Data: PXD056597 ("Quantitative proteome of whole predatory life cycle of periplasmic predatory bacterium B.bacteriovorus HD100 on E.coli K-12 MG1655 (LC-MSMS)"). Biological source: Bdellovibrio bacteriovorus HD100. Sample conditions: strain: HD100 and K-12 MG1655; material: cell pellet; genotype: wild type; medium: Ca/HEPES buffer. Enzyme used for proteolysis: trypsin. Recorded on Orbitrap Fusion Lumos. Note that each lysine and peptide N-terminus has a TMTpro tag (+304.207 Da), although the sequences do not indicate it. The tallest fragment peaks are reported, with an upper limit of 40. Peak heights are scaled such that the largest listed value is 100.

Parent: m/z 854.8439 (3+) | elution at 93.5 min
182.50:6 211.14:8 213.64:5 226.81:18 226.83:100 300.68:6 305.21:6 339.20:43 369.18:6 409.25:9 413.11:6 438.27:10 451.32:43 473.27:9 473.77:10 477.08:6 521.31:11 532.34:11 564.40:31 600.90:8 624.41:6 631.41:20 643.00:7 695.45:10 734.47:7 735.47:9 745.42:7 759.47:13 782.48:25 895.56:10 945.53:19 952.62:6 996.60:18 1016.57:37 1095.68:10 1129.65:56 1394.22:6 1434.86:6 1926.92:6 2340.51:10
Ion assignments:
m/z 451.32: y1
m/z 564.40: y2
m/z 695.45: y3
m/z 782.48: y4
m/z 895.56: y5
m/z 996.60: y6
m/z 1095.68: y7
m/z 532.34: b2
m/z 631.41: b3
m/z 759.47: b4
m/z 945.53: b6
m/z 1016.57: b7
m/z 1129.65: b8
m/z 211.14: int. IP
m/z 339.20: int. PLQ
m/z 438.27: int. PLQV
m/z 305.21: whole tag
Rank 1: LNVQGEAIPLQVTLSMLK, probability 0.99
Modified residues: only the fixed ones
Calculated monoisotopic mass: 2561.5112 Da
Matched intensity: 58%
Backbone bonds with an ion: 13 of 17
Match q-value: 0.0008
Protein: histidine kinase (ntrY, Q6MIW0)
Protein positions: 465-482
Organism: Bdellovibrio bacteriovorus
Residues whose order the peaks leave open: L1-N2, G5-E6, P9-Q11